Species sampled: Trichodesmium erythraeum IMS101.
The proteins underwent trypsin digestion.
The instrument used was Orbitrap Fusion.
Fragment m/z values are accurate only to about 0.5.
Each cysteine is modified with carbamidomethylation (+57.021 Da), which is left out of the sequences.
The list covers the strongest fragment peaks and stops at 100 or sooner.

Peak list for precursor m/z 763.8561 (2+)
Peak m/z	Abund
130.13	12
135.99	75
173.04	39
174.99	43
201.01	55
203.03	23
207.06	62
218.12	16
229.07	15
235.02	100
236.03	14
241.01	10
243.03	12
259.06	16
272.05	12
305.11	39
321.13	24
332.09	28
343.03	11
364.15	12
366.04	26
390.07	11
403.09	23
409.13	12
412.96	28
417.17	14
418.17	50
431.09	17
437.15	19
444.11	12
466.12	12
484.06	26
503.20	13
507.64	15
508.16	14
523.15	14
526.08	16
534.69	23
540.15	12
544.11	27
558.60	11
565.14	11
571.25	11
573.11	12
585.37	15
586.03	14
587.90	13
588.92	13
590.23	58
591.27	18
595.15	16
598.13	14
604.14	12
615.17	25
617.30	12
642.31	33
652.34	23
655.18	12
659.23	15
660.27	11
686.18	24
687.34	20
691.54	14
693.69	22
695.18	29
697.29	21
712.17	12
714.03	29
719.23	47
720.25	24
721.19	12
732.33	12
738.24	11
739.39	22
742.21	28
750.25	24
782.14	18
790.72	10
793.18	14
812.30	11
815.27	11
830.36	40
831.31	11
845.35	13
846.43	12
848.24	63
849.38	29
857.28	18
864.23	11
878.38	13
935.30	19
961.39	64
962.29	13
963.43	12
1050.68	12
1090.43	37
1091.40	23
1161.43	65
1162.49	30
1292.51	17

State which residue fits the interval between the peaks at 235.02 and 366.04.
A difference of 131.02 is observed; it matches methionine (M), residue mass 131.04.

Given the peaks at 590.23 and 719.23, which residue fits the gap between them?
With a residue mass of 129.04, glutamate (E) matches the gap of 129.00.

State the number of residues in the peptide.
It has 14 residues.

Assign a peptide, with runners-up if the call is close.
YAMAELEEGDISAK - confident

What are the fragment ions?
- y2, 218.12
- y3, 305.11
- y4, 418.17
- y6, 590.23
- y7, 719.23
- y8, 848.24
- y9, 961.39
- y10, 1090.43
- y11, 1161.43
- y12, 1292.51
- b2, 235.02
- b3, 366.04
- b4, 437.15
- y2-NH3, 201.01
- a2, 207.06
- a4, 409.13
- y6 iso1, 591.27
- y7 iso1, 720.25
- y8 iso1, 849.38
- y9 iso1, 962.29
- y10 iso1, 1091.40
- y11 iso1, 1162.49

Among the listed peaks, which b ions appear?
b2, b3 and b4.

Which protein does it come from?
Light-independent protochlorophyllide reductase subunit N (chlN, Q115L3), residues 66 to 79.

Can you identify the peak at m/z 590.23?
You are looking at y6 at m/z 590.23, which corresponds to the last 6 residues (GDISAK), charge 1+.